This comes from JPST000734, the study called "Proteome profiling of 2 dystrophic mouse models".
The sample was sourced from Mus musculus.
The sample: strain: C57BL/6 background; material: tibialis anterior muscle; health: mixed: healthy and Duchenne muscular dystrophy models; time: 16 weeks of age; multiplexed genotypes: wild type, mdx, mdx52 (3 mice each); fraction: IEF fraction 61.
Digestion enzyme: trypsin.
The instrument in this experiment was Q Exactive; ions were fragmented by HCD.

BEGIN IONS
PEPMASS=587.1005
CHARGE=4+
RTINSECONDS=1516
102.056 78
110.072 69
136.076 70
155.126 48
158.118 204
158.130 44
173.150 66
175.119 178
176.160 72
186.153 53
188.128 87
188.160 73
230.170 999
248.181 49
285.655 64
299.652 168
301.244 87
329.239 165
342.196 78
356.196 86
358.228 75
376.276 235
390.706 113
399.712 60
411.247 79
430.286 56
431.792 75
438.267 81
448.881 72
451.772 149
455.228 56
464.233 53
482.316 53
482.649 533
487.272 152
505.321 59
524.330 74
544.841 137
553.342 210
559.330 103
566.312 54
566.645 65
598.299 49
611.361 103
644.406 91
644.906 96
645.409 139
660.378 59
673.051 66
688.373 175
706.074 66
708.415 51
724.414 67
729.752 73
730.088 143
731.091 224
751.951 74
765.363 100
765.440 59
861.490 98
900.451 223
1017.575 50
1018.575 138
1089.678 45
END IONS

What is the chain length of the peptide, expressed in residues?
Residues: 12.

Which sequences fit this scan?
1. [TMT6plex]-VTEEPDK[TMT6plex]PEK[TMT6plex]EK[TMT6plex], confident, 99%

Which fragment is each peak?
102.056 is imm. E | 230.170 is whole tag | 301.244 is a1 | 329.239 is b1 | 376.276 is y1 | 430.286 is b2 | 431.792 is y3^2 | 482.649 is y6^3 | 505.321 is y2 | 544.841 is y5^2 | 553.342 is y8^3 | 559.330 is b3 | 660.378 is a4 | 673.051 is y11^3 | 688.373 is b4 | 900.451 is b6

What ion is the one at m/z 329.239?
Assignment for m/z 329.239: b1, i.e. the first residue (V), charge 1+.

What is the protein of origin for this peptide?
Transcription factor HIVEP2 (Hivep2, Q3UHF7), residues 885 to 896.

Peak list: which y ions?
y1, y2, y3, y5, y6, y8 and y11.